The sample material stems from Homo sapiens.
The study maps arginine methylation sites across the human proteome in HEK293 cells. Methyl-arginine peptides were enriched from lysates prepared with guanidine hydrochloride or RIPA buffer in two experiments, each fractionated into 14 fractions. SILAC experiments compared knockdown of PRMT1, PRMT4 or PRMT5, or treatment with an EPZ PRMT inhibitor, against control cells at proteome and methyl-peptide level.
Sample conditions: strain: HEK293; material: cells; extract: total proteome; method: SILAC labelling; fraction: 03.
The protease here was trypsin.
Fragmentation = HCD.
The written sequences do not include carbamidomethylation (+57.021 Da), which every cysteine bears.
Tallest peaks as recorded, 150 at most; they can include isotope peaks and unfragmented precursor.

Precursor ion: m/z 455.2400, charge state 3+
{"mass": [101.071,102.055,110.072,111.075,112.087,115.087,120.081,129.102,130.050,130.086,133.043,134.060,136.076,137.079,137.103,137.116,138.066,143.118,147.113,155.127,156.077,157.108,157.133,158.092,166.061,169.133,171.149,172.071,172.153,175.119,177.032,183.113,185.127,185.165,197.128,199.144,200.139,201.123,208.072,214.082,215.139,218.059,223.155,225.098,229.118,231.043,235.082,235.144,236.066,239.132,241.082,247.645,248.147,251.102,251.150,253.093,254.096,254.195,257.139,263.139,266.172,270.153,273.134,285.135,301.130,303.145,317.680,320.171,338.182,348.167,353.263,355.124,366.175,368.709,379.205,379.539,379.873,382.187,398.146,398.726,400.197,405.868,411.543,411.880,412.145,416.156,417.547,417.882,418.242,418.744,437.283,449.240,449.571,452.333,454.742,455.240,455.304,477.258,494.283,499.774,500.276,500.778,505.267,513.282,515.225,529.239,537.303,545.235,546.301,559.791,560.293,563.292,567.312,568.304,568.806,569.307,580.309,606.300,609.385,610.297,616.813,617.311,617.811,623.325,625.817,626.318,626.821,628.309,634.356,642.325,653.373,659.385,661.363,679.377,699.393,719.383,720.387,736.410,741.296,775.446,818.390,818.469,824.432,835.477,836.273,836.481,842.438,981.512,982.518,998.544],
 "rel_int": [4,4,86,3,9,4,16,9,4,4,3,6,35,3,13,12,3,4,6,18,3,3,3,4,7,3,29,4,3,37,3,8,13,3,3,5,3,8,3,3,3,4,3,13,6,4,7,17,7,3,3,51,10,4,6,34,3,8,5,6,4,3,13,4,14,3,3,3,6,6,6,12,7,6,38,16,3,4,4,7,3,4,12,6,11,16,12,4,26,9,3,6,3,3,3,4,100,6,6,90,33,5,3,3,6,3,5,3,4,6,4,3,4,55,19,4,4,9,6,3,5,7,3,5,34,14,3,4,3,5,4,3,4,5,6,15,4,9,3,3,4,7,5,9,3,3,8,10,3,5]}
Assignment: IDHYVLEYRR [high, 99%]
Mods: none | Chemical formula: C62H94N18O17 | Mass error: -4.6 ppm | Cleavages seen: 8 of 9 | Protein match: Fibronectin type III and SPRY domain-containing protein 1 (FSD1, Q9BTV5) | Position in protein: 195-204 | Neutral mass: 1362.698 Da | Residues the ladder does not order: Y8-R9
Explained peaks:
y7++ 499.774
H immonium 110.072
y8++ 568.304
y3++ 247.645
y8+++ 379.205
y1+ 175.119
Y immonium 136.076
int. DH 253.093
y9++ 625.817
y7++ M+1 500.276
y6++ 418.242
y8++ M+1 568.806
int. YV-CO 235.144
y8+++ M+1 379.539
int. DHY 416.156
y5-NH3+ 719.383
int. HY 301.130
y9++ M+1 626.318
int. DH-CO 225.098
int. HY-CO 273.134
y9+++ 417.547
y7-NH3+ 981.512
y3++ M+1 248.147
R-NH3 immonium 112.087
y5+ 736.410
y4-NH3+ 606.300
y6++ M+1 418.744
y6+ 835.477
a2+ 201.123
y9-H2O++ M+1 617.311
b3+ 366.175
int. DHYV 515.225
y5++ 368.709
y8-NH3++ 559.791
b3-H2O+ 348.167
y3+ 494.283
a3+ 338.182
y3-NH3+ 477.258
b2+ 229.118
p-H2O+++ 449.240
int. YV 263.139
y4+ 623.325
y7+ 998.544
y9-H2O++ 616.813
y7++ M+2 500.778
y5-NH3+ M+1 720.387
E immonium 102.055
b5+ 628.309
y9+++ M+1 417.882
y1-NH3+ 158.092
y8++ M+2 569.307
p+++ 455.240
y8-NH3++ M+1 560.293
int. DH M+1 254.096
int. YR 320.171
y7-NH3+ M+1 982.518
int. HYV 400.197
H immonium M+1 111.075
b5-H2O+ 610.297
int. HYVL 513.282
y8+++ M+2 379.873
y9-H2O++ M+2 617.811
int. YVLE 505.267
Y immonium M+1 137.079
y3-NH3++ 239.132
y9++ M+2 626.821
y6+ M+1 836.481
y1-H2O+ 157.108
b4+ 529.239
p-H2O+++ M+1 449.571